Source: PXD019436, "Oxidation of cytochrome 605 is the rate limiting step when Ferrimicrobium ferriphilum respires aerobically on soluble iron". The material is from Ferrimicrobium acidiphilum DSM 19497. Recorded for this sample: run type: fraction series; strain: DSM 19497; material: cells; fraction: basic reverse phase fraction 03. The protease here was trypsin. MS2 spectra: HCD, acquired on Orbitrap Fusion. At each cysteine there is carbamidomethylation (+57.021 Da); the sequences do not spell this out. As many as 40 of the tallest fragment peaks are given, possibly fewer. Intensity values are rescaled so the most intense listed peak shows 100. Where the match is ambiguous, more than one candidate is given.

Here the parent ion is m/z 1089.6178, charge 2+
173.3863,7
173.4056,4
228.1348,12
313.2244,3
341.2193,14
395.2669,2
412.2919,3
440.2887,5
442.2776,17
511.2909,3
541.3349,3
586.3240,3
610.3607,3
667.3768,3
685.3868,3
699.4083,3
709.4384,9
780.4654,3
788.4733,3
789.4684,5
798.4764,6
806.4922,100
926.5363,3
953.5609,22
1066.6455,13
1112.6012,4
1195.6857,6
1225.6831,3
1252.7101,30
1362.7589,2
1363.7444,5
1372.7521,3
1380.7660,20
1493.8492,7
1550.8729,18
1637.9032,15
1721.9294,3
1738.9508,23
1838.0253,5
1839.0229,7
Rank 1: GAVLVTSGLQGELFPPGLPVAR
Match confidence: near certain, 99%
Molecular formula: C100H164N26O28
Calculated mass: 2177.2208 Da
Mass error: +0.1 ppm
Explained intensity: 94%
Cleavages seen: 14 of 21
Protein's organism: Ferrimicrobium acidiphilum
Neutral mass: 2177.221 Da
Residues whose order the peaks leave open: G1-V3, P16-L18, P19-R22
Labelled peaks:
- 228.1348: b3
- 313.2244: a4
- 341.2193: b4
- 412.2919: a5
- 440.2887: b5
- 442.2776: y4
- 541.3349: b6
- 610.3607: b7-H2O
- 667.3768: b8-H2O
- 685.3868: b8
- 709.4384: y7
- 780.4654: b9-H2O
- 789.4684: y8-NH3
- 798.4764: b9
- 806.4922: y8
- 926.5363: b10
- 953.5609: y9
- 1066.6455: y10
- 1112.6012: b12
- 1195.6857: y11
- 1225.6831: b13
- 1252.7101: y12
- 1362.7589: y13-H2O
- 1363.7444: y13-NH3
- 1372.7521: b14
- 1380.7660: y13
- 1493.8492: y14
- 1550.8729: y15
- 1637.9032: y16
- 1721.9294: y17-NH3
- 1738.9508: y17
- 1838.0253: y18
- 1839.0229: y18 isotope